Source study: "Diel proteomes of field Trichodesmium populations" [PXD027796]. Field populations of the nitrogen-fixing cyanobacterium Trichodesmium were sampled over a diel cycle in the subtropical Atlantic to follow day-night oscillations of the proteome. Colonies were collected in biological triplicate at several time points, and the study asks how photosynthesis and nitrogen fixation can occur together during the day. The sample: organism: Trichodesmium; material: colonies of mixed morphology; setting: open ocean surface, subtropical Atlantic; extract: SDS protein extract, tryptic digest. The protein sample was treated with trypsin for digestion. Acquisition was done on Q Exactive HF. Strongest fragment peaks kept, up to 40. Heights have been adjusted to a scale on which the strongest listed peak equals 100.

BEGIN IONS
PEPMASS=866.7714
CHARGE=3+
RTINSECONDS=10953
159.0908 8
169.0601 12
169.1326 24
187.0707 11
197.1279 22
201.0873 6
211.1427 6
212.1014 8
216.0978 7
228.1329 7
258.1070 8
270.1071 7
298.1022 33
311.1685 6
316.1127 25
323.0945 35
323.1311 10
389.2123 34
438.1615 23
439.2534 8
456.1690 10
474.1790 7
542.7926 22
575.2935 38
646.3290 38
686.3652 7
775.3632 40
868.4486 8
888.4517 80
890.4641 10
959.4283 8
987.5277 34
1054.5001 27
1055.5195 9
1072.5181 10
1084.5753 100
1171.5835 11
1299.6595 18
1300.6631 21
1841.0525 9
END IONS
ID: EGEASLEDKIVQTNPVLEAWGNAK (confidence 0.99)
Mods: none
Chemical formula: C113H180N30O40
Calculated monoisotopic mass: 2597.2973 Da
Mass error: -1.9 ppm
Intensity explained: 85%
Bonds covered: 14 of 23
Residues the ladder does not order: E1-G2, A4-S5, L6-K9, T13-N14, G21-K24
Ion assignments:
ion	m/z
y4	389.2123
y5	575.2935
y6	646.3290
y7	775.3632
y8	888.4517
y9	987.5277
y10	1084.5753
y10++	542.7926
b2	187.0707
b3	316.1127
b5	474.1790
b9	959.4283
b10	1072.5181
b11	1171.5835
b12	1299.6595
b2-H2O	169.0601
b3-H2O	298.1022
b5-H2O	456.1690
b10-H2O	1054.5001
internal-PV-CO	169.1326
internal-PV	197.1279
internal-EA	201.0873
internal-NP	212.1014
internal-TN	216.0978
internal-VQ	228.1329
internal-GEA	258.1070
internal-NPV	311.1685
internal-PVLE	439.2534
imm W	159.0908
b12 isotope	1300.6631